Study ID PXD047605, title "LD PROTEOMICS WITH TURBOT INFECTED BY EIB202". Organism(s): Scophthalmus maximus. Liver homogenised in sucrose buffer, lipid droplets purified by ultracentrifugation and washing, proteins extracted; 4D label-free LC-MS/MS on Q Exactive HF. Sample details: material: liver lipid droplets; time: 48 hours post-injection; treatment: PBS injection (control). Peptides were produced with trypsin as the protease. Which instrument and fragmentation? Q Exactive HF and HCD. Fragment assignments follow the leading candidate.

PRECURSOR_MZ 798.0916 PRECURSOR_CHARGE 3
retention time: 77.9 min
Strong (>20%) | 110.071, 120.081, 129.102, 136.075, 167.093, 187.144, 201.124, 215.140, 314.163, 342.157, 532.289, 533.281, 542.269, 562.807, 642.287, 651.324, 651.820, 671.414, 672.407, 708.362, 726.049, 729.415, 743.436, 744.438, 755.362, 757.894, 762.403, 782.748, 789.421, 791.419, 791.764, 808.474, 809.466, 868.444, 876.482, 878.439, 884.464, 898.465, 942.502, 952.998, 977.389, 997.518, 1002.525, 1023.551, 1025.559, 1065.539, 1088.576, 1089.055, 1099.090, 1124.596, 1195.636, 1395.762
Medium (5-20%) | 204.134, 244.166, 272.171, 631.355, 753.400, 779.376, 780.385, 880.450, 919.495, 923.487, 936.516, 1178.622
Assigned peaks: Imm-H (110.071), y1-H2O (129.102), y5++ (314.163), y6 (755.362), y14++ (791.419), y7 (868.444), y16-H2O++ (880.450)
Ranking:
1. KATWQPVGDLLIDSLQDHIDK [50%]
2. TVQTPTMRSGGYGSIGRSSPKPK [15%]
More than one peptide fits the precursor and some of the fragments.